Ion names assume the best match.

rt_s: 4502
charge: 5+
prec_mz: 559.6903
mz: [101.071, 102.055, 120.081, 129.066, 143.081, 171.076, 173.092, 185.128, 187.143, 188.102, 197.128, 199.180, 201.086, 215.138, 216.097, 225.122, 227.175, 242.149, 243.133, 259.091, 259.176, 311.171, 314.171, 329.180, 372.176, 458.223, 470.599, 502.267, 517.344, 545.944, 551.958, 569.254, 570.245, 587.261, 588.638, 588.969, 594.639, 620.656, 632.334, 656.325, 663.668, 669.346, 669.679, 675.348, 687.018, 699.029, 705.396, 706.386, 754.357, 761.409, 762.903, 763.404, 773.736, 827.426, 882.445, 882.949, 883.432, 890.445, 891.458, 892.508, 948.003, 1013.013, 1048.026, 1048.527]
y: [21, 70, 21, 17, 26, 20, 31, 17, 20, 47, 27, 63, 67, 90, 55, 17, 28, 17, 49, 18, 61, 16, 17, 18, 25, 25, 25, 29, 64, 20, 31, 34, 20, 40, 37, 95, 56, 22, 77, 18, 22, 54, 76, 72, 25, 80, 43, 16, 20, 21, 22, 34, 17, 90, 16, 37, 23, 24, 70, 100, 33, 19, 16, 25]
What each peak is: imm Q at 101.071, imm E at 102.055, internal AE-CO at 173.092, internal IA at 185.128, internal TL-CO at 187.143, a2 at 188.102, internal TL-H2O at 197.128, internal AE at 201.086, internal TL at 215.138, b2 at 216.097, internal LE-H2O at 225.122, internal LQ at 242.149, internal LE at 243.133, internal EE at 259.091, y4^2 at 259.176, b3-H2O at 311.171, internal EIA at 314.171, b3 at 329.180, internal LEE at 372.176, b4 at 458.223, y11^3 at 470.599, y8^2 at 502.267, y4 at 517.344, y13^3 at 551.958, b5-H2O at 569.254, b5-NH3 at 570.245, b5 at 587.261, y14^3 at 594.639, y15^3 at 632.334, y16^3 at 675.348, y17^3 at 699.029, y11^2 at 705.396, b7-NH3 at 754.357, y6 at 761.409, y12^2 at 762.903, y12^2 iso1 at 763.404, y13^2 at 827.426, y14-H2O^2 at 882.445, y14-NH3^2 at 882.949, b22^3 at 883.432, y7 at 890.445, y14^2 at 891.458, y15^2 at 948.003, y17^2 at 1048.026, y17^2 iso1 at 1048.527
Ranking:
#1 NTLEEIAELQEDIRHLEEDLRTK (prob. 99%)
Formula: C118H196N34O44
Precursor mass error: +0.2 ppm
Intensity explained: 71%
Protein match: Tektin-2 (TEKT2, Q9UIF3)
Precursor neutral mass: 2793.415 Da
Residues whose order the peaks leave open: N1-T2, I13-H15, E18-D19, L20-T22

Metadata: Species sampled: Homo sapiens. Recorded for this sample: material: ejaculated spermatozoa. The proteins had been digested by trypsin. Precursors were fragmented using HCD.